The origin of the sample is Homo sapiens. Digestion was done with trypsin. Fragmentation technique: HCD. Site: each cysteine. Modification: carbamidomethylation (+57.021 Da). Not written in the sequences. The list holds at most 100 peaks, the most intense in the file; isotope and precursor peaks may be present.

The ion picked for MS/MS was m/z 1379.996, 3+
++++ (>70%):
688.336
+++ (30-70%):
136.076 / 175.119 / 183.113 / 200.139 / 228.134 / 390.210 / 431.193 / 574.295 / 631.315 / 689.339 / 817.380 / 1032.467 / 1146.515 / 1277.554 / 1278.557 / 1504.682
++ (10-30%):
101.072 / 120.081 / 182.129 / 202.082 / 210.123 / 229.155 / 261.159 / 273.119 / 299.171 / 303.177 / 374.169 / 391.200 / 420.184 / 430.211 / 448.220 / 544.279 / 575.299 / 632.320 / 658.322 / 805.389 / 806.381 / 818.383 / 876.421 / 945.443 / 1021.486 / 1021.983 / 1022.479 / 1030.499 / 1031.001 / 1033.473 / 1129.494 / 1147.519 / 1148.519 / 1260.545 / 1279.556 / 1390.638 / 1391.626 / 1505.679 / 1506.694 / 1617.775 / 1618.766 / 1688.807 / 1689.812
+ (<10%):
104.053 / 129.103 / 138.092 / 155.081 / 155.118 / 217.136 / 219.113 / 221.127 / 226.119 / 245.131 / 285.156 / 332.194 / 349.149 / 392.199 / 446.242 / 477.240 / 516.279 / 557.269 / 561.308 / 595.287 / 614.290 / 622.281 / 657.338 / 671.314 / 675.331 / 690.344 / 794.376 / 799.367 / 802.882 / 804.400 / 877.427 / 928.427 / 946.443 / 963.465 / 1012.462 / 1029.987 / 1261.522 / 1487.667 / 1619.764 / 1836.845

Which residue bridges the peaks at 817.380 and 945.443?
The gap equals 128.063 and corresponds to glutamine (Q), which has a residue mass of 128.059.

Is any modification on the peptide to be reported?
None.

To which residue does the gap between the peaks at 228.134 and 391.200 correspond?
Measured gap 163.066 versus residue mass 163.063: a match to tyrosine (Y).

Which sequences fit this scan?
QVYGLNFASKEEATTFSNAMLFALNIMNSQEGGPSSQR (prob. 99%)

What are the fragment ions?
y1 175.119
y2 303.177
y3 390.210
y4 477.240
y5 574.295
y6 631.315
y7 688.336
y8 817.380
y9 945.443
y10 1032.467
y11 1146.515
y12 1277.554
y13 1390.638
y14 1504.682
y15 1617.775
y16 1688.807
b2 228.134
b3 391.200
b4 448.220
b5 561.308
b19^2 1029.987
y5-NH3 557.269
y6-NH3 614.290
y7-NH3 671.314
y8-H2O 799.367
y11-NH3 1129.494
y12-NH3 1260.545
y14-NH3 1487.667
b2-H2O 210.123
b3-NH3 374.169
b4-H2O 430.211
b4-NH3 431.193
b5-NH3 544.279
b6-H2O 657.338
b6-NH3 658.322
b7-H2O 804.400
b7-NH3 805.389
b8-NH3 876.421
b9-NH3 963.465
b12-NH3^2 675.331
b19-NH3^2 1021.486
a1 101.072
a2 200.139
int. GP 155.081
int. SN 202.082
int. ML-CO 217.136
int. FA 219.113
int. ML 245.131
int. LF 261.159
int. SNA 273.119
int. GLN 285.156
int. ALN 299.171
int. FSN 349.149
int. MLF 392.199
int. LNFA 446.242
immonium M 104.053
immonium F 120.081
immonium Y 136.076
y5+i 575.299
y6+i 632.320
y7+i 689.339
y7+2i 690.344
y8+i 818.383
b8-NH3+i 877.427
y9+i 946.443
b19-NH3^2+i 1021.983
b19-NH3^2+2i 1022.479
y10+i 1033.473
y11+i 1147.519
y11+2i 1148.519
y12+i 1278.557
y12+2i 1279.556
y14+i 1505.679
y14+2i 1506.694
y15+i 1618.766
y15+2i 1619.764
y16+i 1689.812

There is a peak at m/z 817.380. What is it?
Assignment for m/z 817.380: y8, i.e. the last 8 residues (EGGPSSQR), charge 1+.

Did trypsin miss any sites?
Missed after K10; count 1.

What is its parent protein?
Ena/VASP-like protein (EVL, Q9UI08), residues 86 to 123.